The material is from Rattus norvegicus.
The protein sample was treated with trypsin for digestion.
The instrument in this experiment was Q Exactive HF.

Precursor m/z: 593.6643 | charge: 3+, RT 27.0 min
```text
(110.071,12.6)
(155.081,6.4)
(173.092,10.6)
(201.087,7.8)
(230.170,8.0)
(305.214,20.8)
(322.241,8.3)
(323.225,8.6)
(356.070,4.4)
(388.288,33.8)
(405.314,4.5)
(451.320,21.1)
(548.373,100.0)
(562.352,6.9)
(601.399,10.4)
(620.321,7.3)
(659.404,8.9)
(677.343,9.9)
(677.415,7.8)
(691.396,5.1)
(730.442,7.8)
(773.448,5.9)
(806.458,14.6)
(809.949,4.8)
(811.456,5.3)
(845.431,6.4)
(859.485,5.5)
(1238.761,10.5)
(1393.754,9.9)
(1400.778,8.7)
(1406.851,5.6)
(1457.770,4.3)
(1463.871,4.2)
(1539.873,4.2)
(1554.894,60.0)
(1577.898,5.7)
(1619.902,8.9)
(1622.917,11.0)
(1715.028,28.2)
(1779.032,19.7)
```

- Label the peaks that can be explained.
  y1 +K(tmtpro) (451.320), y2 +P (548.373), y3 +E (677.415), y4 +E (806.458), y5 +K(tmtpro) (1238.761), y7 +PA (1406.851), y8 +G (1463.871), b2 +AE (201.087), y3-H2O (659.404), a2 (173.092), internal-PAK(tmtpro) (601.399), internal-K(tmtpro)EE (691.396), internal-PAK(tmtpro)E (730.442), internal-PAK(tmtpro)EE (859.485), intact tag (305.214)

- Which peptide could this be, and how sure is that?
  AEDGPAK(tmtpro)EEPK(tmtpro) (confident, 99%)